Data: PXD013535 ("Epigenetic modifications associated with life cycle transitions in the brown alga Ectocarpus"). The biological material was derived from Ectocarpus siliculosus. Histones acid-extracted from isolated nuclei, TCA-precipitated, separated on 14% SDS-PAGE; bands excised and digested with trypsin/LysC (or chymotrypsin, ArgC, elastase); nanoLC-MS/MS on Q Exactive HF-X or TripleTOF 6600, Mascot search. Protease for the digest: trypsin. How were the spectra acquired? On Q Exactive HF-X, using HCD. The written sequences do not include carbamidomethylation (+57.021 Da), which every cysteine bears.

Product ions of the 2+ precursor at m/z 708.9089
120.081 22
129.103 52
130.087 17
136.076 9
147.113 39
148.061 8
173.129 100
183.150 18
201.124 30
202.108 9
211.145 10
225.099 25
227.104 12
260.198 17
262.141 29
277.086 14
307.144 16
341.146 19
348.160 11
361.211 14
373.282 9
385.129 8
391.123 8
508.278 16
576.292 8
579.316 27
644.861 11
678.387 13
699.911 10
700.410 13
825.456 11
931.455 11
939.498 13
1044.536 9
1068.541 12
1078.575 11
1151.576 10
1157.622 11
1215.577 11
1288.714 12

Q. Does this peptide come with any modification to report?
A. No, none to report.

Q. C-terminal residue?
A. That is lysine (K).

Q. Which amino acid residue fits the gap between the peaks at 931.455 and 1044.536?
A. The distance between the peaks is 113.081, which fits the residue mass of leucine or isoleucine (L/I), 113.084.

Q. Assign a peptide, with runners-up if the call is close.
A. KPLDSFQDILLK, probability 0.99

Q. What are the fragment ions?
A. y1 +K at 147.11 | y2 +L at 260.20 | y3 +L at 373.28 | y9 at 1078.58 | y11 +PL at 1288.71 | y11++ at 644.86 | b8 at 931.46 | b9 +I at 1044.54 | b10 +L at 1157.62 | b10++ at 579.32 | y1-H2O at 129.10 | y1-NH3 at 130.09 | parent-H2O++ at 699.91 | immonium F at 120.08 | parent-H2O++ iso1 at 700.41
Probable second peptide in the scan: TVM[+15.9949]ENFVAFVDK/2 at m/z 708.35, with b2 at 201.12 | y2 at 262.14 | b3 at 348.16 | y3 at 361.21 | y4 at 508.28 | y6 at 678.39 | y7 at 825.46 | y8 at 939.50 | y9 at 1068.54 | y10 at 1215.58